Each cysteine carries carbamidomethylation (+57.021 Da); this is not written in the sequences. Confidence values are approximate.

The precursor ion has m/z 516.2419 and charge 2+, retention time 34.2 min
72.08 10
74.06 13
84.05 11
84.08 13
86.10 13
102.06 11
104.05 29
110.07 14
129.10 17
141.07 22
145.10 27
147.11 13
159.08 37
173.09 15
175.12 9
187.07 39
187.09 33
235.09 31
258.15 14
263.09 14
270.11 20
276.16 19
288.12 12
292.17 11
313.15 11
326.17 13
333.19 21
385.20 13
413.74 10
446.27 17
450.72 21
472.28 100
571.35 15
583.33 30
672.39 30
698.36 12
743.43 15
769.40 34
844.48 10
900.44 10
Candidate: MMADHIGTR
Est. probability: 0.99
Could also be: none found
PTMs: none | Error: +0.4 ppm | Bond coverage: 7 of 8 | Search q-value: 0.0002 | Protein's organism: Segatella baroniae | Measured neutral mass: 1030.469 Da | Residues the ladder does not order: G7-T8
Fragment annotation:
ion	m/z
y1	175.12
y3	333.19
y4	446.27
y5	583.33
y5(2+)	292.17
y6	698.36
y7	769.40
y7(2+)	385.20
y8	900.44
y8(2+)	450.72
b2	263.09
a2	235.09
Imm-T	74.06
Imm-L/I	86.10
Imm-M	104.05
Imm-H	110.07
Likely interfering peptide: GETATVPVEK, charge 2, m/z 515.78; its peaks: y1 147.11, b2 187.07, y2 276.16, b3 288.12, y4 472.28, y5 571.35, y6 672.39, y7 743.43, y8 844.48

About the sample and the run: Sample origin: Segatella baroniae B14. Recorded for this sample: strain: B14; material: cells; medium: M2-B. The sample was digested using trypsin. How were the spectra acquired? On Q Exactive HF, using HCD.